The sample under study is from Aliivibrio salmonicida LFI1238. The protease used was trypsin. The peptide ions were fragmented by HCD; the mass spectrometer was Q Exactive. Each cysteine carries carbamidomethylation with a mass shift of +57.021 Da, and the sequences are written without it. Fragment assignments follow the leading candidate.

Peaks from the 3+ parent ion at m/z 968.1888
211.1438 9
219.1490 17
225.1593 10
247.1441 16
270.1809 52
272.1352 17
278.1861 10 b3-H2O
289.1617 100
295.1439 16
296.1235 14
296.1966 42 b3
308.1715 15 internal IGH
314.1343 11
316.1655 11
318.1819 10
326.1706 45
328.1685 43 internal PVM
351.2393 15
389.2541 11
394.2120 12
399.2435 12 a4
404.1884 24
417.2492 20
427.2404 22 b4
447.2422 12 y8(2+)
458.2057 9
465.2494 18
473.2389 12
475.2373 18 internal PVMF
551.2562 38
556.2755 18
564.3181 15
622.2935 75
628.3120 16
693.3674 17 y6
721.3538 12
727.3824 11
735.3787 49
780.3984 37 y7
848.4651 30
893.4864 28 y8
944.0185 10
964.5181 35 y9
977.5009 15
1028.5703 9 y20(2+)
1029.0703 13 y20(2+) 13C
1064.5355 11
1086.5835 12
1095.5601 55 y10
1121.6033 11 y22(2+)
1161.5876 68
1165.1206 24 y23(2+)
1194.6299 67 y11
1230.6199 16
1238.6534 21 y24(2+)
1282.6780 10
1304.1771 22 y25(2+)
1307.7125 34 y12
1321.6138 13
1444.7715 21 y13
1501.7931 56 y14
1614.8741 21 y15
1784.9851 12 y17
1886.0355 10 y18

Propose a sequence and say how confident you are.
VPVMFSADVATGLIGHLVMAISGANLYR 90%

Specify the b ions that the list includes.
b3 and b4.

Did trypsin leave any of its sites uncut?
No, none.